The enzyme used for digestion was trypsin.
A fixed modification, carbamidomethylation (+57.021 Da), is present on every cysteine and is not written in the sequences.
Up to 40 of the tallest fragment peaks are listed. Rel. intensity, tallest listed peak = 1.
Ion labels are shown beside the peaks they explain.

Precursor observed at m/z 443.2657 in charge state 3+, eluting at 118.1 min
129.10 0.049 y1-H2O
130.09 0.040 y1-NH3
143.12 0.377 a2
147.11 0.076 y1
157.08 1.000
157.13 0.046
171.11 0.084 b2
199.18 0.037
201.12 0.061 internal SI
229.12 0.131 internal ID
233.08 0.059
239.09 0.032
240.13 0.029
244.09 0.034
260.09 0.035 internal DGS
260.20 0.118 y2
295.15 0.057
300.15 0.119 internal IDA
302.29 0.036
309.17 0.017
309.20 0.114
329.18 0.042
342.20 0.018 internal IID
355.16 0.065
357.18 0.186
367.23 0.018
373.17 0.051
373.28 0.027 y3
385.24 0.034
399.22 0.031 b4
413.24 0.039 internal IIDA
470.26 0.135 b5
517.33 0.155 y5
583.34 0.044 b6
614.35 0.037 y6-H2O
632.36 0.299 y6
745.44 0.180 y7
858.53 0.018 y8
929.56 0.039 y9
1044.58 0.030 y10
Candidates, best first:
* GIIDAILDGSILK: 99%
Modified residues: none; Calculated monoisotopic mass: 1326.7759 Da; Share of listed intensity explained: 54%; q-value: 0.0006